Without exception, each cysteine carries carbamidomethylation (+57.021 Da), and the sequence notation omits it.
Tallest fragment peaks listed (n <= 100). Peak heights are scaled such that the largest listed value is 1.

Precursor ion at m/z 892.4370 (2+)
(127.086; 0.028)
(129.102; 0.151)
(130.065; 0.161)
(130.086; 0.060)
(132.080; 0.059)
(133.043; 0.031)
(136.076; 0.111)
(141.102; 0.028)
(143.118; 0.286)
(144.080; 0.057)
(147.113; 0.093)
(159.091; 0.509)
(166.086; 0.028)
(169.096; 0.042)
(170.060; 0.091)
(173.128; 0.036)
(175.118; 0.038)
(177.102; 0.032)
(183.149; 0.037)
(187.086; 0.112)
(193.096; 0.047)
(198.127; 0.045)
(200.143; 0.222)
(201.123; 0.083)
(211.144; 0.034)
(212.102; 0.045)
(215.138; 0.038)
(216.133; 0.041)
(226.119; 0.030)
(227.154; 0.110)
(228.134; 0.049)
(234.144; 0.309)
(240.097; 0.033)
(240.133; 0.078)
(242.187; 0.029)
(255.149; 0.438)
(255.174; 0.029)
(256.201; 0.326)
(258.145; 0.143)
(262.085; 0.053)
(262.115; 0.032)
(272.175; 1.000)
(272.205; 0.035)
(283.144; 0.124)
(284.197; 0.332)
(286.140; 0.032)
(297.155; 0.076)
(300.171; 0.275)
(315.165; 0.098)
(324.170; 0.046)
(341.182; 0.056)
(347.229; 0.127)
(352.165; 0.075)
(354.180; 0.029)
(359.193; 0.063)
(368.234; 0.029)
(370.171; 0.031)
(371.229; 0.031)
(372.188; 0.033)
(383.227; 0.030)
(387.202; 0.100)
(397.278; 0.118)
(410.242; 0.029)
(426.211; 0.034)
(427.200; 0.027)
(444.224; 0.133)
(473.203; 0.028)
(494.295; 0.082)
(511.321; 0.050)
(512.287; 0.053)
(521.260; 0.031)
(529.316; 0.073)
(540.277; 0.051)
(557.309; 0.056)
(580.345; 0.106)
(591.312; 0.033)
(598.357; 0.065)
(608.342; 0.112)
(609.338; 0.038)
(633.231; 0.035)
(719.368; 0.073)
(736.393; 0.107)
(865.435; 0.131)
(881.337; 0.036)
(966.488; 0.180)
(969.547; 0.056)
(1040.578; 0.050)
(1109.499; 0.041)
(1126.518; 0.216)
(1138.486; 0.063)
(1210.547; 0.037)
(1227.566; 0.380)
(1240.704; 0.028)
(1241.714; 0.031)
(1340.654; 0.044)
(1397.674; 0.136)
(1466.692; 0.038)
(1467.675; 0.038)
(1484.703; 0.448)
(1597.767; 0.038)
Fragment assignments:
m/z 147.113: y1
m/z 234.144: y2
m/z 347.229: y3
m/z 494.295: y4
m/z 608.342: y5
m/z 736.393: y6
m/z 865.435: y7
m/z 966.488: y8
m/z 1126.518: y9
m/z 1227.566: y10
m/z 1340.654: y11
m/z 1397.674: y12
m/z 1484.703: y13
m/z 300.171: b2
m/z 387.202: b3
m/z 444.224: b4
m/z 557.309: b5
m/z 129.102: y1-H2O
m/z 130.086: y1-NH3
m/z 216.133: y2-H2O
m/z 591.312: y5-NH3
m/z 719.368: y6-NH3
m/z 1109.499: y9-NH3
m/z 1210.547: y10-NH3
m/z 1466.692: y13-H2O
m/z 1467.675: y13-NH3
m/z 426.211: b4-H2O
m/z 272.175: a2
m/z 529.316: a5
m/z 173.128: int. LS-CO
m/z 201.123: int. LS
m/z 215.138: int. LT
m/z 240.133: int. LSG-H2O
m/z 258.145: int. LSG
m/z 262.085: int. TC
m/z 359.193: int. SGLT
m/z 371.229: int. LSGL
m/z 133.043: imm(C(cam))
m/z 159.091: imm(W)
Candidate: WLSGLTCTEQNFISK
Estimated confidence: secure
Formula: C79H122N20O25S; Precursor error: -0.9 ppm; Matched intensity: 55%; Bonds covered: 13 of 14; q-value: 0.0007; Neutral mass: 1782.859 Da; Specificity: one end was not made by the enzyme; Residues the ladder does not order: W1-L2

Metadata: Digestion protease: trypsin. The fragments were produced by HCD.